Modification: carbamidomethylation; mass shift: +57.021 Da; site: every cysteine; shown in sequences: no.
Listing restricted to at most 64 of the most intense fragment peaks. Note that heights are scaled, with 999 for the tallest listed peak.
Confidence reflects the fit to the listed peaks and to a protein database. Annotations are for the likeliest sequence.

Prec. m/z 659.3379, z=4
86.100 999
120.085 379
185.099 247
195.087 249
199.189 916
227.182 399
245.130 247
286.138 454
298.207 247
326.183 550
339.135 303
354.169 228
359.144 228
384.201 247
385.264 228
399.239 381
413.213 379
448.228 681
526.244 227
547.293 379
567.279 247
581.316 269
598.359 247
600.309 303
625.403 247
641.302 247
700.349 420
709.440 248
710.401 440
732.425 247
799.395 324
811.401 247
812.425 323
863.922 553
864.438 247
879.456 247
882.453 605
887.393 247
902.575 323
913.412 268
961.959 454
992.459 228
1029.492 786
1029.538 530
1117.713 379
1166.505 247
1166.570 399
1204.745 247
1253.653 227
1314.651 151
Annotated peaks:
| m/z | ion |
|---|---|
| 448.23 | y(4) |
| 882.45 | y(8) |
| 863.92 | y(16)++ |
| 1029.54 | y(9) |
| 286.14 | int AVD |
| 961.96 | y(18)++ |
| 1166.57 | y(10) |
| 547.29 | y(5) |
| 799.40 | y(15)++ |
| 298.21 | b(3) |
| 625.40 | b(6) |
| 811.40 | y(7) |
| 864.44 | y(8)-H2O |
Proposed peptides:
1. LIAVDISPVESTGVSHFATYVAAMR - 90%
PTMs: none | Elemental formula: C118H188N30O36S | Precursor mass error: -11.3 ppm | Intensity explained: 30% | From protein: sn-1-specific diacylglycerol lipase ABHD11 (ABHD11, Q8NFV4) | Position in protein: 152-176 | Taxon: Homo sapiens | Order not fixed by the main ion series: L1-A3, V4-I6, P8-V9, S11-S15, T19-Y20, A22-R25

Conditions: In terms of species, the sample is from Homo sapiens. Proteolytic enzyme: trypsin. These spectra were measured on TripleTOF 5600.